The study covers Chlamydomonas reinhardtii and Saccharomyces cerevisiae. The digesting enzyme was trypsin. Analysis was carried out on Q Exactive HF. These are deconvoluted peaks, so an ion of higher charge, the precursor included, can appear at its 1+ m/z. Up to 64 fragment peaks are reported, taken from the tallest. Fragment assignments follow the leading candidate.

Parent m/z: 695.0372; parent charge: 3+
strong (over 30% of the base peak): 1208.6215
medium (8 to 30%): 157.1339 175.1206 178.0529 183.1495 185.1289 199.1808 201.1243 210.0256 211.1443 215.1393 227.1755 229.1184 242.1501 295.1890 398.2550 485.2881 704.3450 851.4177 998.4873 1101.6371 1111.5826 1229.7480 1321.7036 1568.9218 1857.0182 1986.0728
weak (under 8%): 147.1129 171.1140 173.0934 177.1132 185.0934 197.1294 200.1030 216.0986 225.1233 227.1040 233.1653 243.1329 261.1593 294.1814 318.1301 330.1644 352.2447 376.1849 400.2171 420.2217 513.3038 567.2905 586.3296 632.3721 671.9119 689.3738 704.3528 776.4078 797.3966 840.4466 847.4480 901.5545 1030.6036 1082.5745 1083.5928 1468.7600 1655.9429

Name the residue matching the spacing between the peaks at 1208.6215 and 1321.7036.
That is a gap of 113.0821, so it matches leucine or isoleucine (L/I) (residue mass 113.0841).

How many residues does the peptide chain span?
18 residues long.

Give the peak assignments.
157.1339: a2 | 175.1206: y1 | 185.1289: b2 | 318.1301: int(TTD) | 330.1644: int(TDL) | 376.1849: int(DLF) | 420.2217: y4 | 567.2905: y5 | 689.3738: p-NH3^3+ | 704.3450: y6 | 840.4466: y14-NH3^2+ | 851.4177: y7 | 998.4873: y8 | 1111.5826: y9 | 1208.6215: y10 | 1321.7036: y11 | 1468.7600: y12

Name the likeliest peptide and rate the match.
#1 IATTDLFLPLFFHFGSTR 99%

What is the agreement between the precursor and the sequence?
Compared with the calculated m/z (695.0386), the error amounts to -2.0 ppm.

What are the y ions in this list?
y1, y4, y5, y6, y7, y8, y9, y10, y11 and y12.

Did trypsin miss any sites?
Zero.